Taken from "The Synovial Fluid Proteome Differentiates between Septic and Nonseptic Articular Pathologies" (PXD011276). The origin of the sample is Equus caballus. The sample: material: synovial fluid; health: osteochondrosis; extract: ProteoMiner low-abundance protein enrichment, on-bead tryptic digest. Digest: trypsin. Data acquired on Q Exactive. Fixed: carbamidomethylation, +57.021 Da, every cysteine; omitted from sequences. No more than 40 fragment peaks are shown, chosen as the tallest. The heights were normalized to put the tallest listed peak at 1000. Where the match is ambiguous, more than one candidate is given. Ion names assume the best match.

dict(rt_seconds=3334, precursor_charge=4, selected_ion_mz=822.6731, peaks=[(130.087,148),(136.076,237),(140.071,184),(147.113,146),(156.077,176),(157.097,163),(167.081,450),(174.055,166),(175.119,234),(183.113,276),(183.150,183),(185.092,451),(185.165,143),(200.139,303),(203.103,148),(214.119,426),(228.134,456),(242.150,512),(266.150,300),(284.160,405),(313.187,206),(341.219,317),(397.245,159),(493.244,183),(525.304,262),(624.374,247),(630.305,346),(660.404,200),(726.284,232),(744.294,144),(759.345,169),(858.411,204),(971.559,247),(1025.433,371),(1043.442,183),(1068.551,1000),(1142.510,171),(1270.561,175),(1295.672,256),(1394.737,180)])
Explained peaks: y9 at 1068.551 | int(PSV) at 284.160 | b9-H2O at 1025.433 | y5 at 630.305 | int(VLQ) at 341.219 | int(PSV-H2O) at 266.150 | int(PSVLQ) at 525.304 | y11 at 1295.672 | int(PSVLQV) at 624.374 | b6-H2O at 726.284 | int(VVN) at 313.187 | y7 at 858.411 | b9 at 1043.442 | y4 at 493.244 | y12 at 1394.737 | b11 at 1270.561 | b10 at 1142.510 | y6 at 759.345 | int(PSVL) at 397.245 | a2 at 203.103 | y1-NH3 at 130.087 | y1 at 147.113 | b6 at 744.294
Matches: {"ETW(diox)TGHIGEVQPSVLQVVNLPIVEHSVCK": "unlikely, 35%"}